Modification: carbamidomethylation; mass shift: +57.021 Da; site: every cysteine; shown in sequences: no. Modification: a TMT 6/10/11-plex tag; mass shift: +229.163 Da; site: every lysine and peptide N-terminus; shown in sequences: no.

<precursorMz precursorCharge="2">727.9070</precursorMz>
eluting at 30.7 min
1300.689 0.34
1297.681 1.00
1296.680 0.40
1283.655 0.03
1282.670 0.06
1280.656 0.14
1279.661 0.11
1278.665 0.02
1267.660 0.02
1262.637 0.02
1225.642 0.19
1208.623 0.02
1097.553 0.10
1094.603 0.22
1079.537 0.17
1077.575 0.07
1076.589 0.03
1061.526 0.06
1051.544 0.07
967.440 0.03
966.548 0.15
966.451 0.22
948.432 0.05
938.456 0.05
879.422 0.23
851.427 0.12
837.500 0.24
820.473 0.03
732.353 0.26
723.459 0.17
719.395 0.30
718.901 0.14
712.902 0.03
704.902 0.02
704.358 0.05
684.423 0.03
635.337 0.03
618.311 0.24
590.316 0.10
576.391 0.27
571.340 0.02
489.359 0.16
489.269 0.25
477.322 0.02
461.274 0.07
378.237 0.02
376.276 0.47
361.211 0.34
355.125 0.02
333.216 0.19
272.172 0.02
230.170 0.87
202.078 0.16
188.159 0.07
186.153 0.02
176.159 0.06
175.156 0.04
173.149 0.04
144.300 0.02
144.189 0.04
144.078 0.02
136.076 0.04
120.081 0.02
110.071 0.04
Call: MQENFSLK (confidence 99%)
PTMs: only the fixed ones
Theoretical neutral mass: 1453.8005 Da
Precursor error: -0.7 ppm
Intensity explained: 63%
Backbone bonds with an ion: 7 of 7
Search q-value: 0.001
From protein: UDP-N-acetylenolpyruvoylglucosamine reductase (murB, A0A411DK65)
Position in protein: 1-8
Precursor neutral mass: 1453.799 Da
Order not fixed by the main ion series: none
Annotation: {"120.081": "immonium F", "230.170": "whole tag", "333.216": "a1", "361.211": "b1", "376.276": "y1", "461.274": "a2", "489.269": "b2", "489.359": "y2", "576.391": "y3", "590.316": "a3", "618.311": "b3", "704.358": "a4", "718.901": "precursor-H2O 2+", "719.395": "precursor-NH3 2+", "723.459": "y4", "732.353": "b4", "820.473": "y5-NH3", "837.500": "y5", "851.427": "a5", "879.422": "b5", "938.456": "a6", "966.451": "b6", "966.548": "y6", "1051.544": "a7", "1061.526": "b7-H2O", "1076.589": "y7-H2O", "1077.575": "y7-NH3", "1079.537": "b7", "1094.603": "y7"}

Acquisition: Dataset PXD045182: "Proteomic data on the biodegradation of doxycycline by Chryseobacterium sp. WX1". Sampled organism(s): Chryseobacterium sp. P567. Sample details: strain: WX1; material: cells; time: 24 h; medium: doxycycline degradation medium. The digestion used trypsin. Spectra were acquired by HCD fragmentation; the instrument was Orbitrap Exploris 480.